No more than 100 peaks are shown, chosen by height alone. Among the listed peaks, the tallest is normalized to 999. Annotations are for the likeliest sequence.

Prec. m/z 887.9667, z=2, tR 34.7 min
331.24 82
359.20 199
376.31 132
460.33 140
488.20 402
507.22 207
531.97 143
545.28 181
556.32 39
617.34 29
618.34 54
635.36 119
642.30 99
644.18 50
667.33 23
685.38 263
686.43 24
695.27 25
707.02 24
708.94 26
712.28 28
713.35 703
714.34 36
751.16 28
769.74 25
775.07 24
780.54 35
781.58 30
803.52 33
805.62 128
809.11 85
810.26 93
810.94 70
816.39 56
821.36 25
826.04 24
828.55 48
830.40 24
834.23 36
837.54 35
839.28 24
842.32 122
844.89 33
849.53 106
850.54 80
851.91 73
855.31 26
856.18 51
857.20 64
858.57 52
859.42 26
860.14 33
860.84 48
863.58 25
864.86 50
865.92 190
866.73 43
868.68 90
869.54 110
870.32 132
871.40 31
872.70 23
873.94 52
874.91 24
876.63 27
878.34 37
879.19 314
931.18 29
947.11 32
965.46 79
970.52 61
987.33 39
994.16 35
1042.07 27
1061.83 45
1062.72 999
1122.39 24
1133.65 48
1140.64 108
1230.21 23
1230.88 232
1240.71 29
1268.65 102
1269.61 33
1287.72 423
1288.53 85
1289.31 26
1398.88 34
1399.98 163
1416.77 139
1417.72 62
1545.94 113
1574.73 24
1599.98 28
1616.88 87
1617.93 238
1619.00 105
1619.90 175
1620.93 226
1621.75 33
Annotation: 331.24 is a1, 359.20 is b1, 376.31 is y1, 460.33 is a2, 488.20 is b2, 507.22 is y2, 531.97 is y6++, 545.28 is b3, 617.34 is y3-H2O, 618.34 is y3-NH3, 635.36 is y3, 642.30 is b4, 685.38 is a5, 695.27 is b5-H2O, 708.94 is y10++, 713.35 is b5, 714.34 is b5 isotope, 805.62 is y4, 810.26 is b6, 879.19 is parent-H2O++, 965.46 is y5, 970.52 is b7, 1062.72 is y6, 1133.65 is y7, 1140.64 is b8, 1230.88 is y8, 1268.65 is b9, 1269.61 is b9 isotope, 1287.72 is y9, 1288.53 is y9 isotope, 1398.88 is y10-H2O, 1416.77 is y10, 1417.72 is y10 isotope
Candidates:
* (tmt)-EEGPAPC(cam)K(ac)QMK(tmt) (confident)
Error: +1.6 ppm | Share of listed intensity explained: 60% | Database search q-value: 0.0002 | Organism: Homo sapiens | Measured neutral mass: 1773.919 Da | Residues the ladder does not order: none

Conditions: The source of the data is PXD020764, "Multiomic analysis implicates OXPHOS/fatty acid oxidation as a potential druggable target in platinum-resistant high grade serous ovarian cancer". Organism of origin: Homo sapiens. Sample details: material: cells; health: high grade serous ovarian cancer; extract: acetyl-lysine peptide enrichment (acetylome); multiplexed conditions: cell line pairs (platinum-sensitive and resistant), carboplatin 8 h, 24 h or vehicle, plus bridge channel. The enzyme used for digestion was trypsin. Instrument: Orbitrap Fusion; fragmentation: CID. Fragment m/z values are accurate only to about 0.5.